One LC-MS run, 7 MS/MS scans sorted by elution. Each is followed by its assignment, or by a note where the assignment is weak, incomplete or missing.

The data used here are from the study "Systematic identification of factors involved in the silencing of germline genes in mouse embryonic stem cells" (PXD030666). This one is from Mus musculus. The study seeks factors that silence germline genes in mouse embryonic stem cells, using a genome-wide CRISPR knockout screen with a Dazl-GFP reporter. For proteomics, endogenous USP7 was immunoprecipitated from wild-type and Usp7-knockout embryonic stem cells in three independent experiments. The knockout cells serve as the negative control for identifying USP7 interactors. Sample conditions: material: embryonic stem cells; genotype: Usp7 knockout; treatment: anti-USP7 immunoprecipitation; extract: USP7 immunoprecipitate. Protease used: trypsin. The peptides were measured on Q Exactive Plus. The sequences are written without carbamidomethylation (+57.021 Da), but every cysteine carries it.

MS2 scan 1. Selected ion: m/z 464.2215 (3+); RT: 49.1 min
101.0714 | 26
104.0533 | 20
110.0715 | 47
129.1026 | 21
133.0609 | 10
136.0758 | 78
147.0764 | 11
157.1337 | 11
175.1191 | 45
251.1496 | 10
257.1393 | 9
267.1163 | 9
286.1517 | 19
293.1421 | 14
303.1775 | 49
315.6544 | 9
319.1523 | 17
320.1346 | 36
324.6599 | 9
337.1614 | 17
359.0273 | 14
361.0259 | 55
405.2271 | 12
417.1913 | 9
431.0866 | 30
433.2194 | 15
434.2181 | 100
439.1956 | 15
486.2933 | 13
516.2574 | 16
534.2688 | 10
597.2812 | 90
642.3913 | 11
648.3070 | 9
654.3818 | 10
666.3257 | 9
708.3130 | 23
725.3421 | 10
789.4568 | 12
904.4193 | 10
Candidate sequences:
* QAHLTN(+0.98)QYMQR, highly likely, 95%
Protein: Polyadenylate-binding protein 1 (Pabpc1, P29341) | Location: 375-385 | Protein's organism: Mus musculus | Order taken from the database: Q1-H3, L4-N6
Peaks accounted for:
175.1191	y1
303.1775	y2
434.2181	y3
597.2812	y4
725.3421	y5
337.1614	b3
666.3257	b6
286.1517	y2-NH3
417.1913	y3-NH3
708.3130	y5-NH3
319.1523	b3-H2O
320.1346	b3-NH3
433.2194	b4-NH3
534.2688	b5-NH3
648.3070	b6-H2O
324.6599	b6-H2O²⁺
101.0714	a1
251.1496	internal-HL
104.0533	imm M
110.0715	imm H
136.0758	imm Y

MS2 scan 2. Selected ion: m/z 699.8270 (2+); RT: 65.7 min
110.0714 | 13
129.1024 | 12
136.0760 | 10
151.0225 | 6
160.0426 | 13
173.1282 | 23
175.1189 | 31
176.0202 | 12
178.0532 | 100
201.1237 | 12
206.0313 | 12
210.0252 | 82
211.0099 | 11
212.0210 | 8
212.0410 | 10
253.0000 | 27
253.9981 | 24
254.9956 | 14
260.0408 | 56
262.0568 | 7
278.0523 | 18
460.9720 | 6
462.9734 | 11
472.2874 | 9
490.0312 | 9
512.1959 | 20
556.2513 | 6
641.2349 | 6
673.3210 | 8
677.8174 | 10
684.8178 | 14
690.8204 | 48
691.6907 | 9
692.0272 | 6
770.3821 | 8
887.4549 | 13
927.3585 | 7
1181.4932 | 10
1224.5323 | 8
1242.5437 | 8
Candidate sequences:
* SLSSDEATNPISR with a sodium ion in place of a proton (+21.982 Da); the site is not settled, highly likely, 90%
Protein: FMR1-interacting protein NUFIP2 (Nufip2, Q5F2E7) | Location: 111-123 | Protein's organism: Mus musculus
Peaks accounted for:
175.1189	y1
472.2874	y4
887.4549	y8
556.2513	y10²⁺
201.1237	b2
512.1959	b5
641.2349	b6
927.3585	b9
1224.5323	b12
1181.4932	y11-NH3
173.1282	a2
690.8204	prec-H2O²⁺

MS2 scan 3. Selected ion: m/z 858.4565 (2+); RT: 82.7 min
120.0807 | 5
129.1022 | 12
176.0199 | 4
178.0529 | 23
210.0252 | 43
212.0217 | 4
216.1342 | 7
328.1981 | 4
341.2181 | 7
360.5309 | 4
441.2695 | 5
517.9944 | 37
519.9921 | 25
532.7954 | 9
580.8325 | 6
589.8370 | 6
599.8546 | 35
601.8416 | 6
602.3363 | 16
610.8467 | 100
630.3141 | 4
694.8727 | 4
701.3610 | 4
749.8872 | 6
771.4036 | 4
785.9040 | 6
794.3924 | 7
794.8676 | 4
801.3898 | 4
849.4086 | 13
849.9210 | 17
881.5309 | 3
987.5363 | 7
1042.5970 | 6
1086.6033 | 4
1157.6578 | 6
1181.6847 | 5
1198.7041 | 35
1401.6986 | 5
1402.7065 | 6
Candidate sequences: no peptide assigned

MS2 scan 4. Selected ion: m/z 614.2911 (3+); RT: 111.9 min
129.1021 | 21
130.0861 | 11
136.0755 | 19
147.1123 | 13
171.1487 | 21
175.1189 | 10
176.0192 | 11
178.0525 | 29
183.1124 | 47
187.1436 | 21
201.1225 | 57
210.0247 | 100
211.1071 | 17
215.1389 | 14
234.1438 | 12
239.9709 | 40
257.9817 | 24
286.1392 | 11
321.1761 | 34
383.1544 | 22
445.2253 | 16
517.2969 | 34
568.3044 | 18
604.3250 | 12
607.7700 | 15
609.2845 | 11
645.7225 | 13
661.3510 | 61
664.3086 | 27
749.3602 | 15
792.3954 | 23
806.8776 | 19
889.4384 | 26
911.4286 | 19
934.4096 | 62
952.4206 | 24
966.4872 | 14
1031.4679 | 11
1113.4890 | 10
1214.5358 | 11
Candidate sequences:
* EVDGLLTSDPMGSPVSSK plus a sodium ion in place of a proton (+21.982 Da), site not determined, highly likely, 90%
Protein: Ataxin-2-like protein (Atxn2l, Q7TQH0) | Location: 585-602 | Protein's organism: Mus musculus
Peaks accounted for:
147.1123	y1
234.1438	y2
321.1761	y3
517.2969	y5
604.3250	y6
661.3510	y7
792.3954	y8
889.4384	y9
445.2253	y9²⁺
1113.4890	y11
1214.5358	y12
607.7700	y12²⁺
664.3086	y13²⁺
749.3602	y15²⁺
806.8776	y16²⁺
952.4206	b9
129.1021	y1-H2O
130.0861	y1-NH3
211.1071	b2-H2O
383.1544	b4-H2O
934.4096	b9-H2O
1031.4679	b10-H2O
201.1225	a2
187.1436	internal-LT-CO
215.1389	internal-LT
286.1392	internal-DGL

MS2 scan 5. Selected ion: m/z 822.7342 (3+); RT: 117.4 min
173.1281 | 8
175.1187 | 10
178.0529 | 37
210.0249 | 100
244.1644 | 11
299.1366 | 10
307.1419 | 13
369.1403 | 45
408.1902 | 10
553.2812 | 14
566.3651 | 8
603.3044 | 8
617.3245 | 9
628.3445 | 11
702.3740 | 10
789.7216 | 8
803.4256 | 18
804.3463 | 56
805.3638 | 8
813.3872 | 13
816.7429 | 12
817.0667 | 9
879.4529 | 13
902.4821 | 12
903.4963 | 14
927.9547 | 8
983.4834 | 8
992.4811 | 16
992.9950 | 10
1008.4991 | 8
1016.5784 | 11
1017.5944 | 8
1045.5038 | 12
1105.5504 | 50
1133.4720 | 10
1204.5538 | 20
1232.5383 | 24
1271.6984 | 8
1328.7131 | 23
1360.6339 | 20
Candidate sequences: unknown

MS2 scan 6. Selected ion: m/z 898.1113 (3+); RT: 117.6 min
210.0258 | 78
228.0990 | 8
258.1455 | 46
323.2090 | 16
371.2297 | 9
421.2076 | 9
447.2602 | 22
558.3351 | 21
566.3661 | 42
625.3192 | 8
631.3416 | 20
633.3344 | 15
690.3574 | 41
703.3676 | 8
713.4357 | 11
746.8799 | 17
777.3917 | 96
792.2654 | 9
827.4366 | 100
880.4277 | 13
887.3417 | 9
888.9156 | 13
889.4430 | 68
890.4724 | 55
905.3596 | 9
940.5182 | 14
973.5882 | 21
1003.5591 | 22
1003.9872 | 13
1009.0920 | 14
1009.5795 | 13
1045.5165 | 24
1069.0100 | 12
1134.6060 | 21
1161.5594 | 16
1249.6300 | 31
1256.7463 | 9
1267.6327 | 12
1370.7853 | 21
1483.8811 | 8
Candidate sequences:
* SGLLGQMNNPSTSGVN(+0.98)GHLPGDALAAGR, highly likely, 90%
Protein: Mediator of RNA polymerase II transcription subunit 4 (Med4, Q9CQA5) | Location: 184-211 | Protein's organism: Mus musculus | Order taken from the database: S1-L3, G5-Q6, M7-N9, P10-T12, G14-V15, G17-H18, P20-D22, A23-R28
Peaks accounted for:
558.3351	y6
827.4366	y9
940.5182	y10
1134.6060	y12
1249.6300	y13
625.3192	y13²⁺
703.3676	y15²⁺
746.8799	y16²⁺
889.4430	y19²⁺
1069.0100	y22²⁺
1161.5594	y24²⁺
258.1455	b3
371.2297	b4

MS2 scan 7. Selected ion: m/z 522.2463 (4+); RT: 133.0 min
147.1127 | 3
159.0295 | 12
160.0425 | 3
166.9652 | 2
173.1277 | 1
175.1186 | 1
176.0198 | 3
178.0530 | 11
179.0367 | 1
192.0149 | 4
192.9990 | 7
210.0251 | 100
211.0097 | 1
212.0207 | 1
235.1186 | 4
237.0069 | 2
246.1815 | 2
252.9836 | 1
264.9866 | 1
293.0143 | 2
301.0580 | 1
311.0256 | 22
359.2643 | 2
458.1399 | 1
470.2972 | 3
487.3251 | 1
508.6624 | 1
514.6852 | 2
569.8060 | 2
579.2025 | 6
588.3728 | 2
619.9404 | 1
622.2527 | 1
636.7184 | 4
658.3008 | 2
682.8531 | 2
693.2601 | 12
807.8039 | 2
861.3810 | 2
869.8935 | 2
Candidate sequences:
* IPHFGYCDEIDLTQLVK, carrying a calcium ion in place of two protons (+37.947 Da) at an undetermined site, highly likely, 90%
Protein: Lipoamide acyltransferase component of branched-chain alpha-keto acid dehydrogenase complex, mitochondrial (Dbt, P53395) | Location: 273-289 | Protein's organism: Mus musculus
Peaks accounted for:
147.1127	y1
246.1815	y2
359.2643	y3
487.3251	y4
588.3728	y5
869.8935	y14²⁺
658.3008	y16³⁺
514.6852	b8²⁺
579.2025	b9²⁺
693.2601	b11²⁺
470.2972	y4-NH3
861.3810	y14-NH3²⁺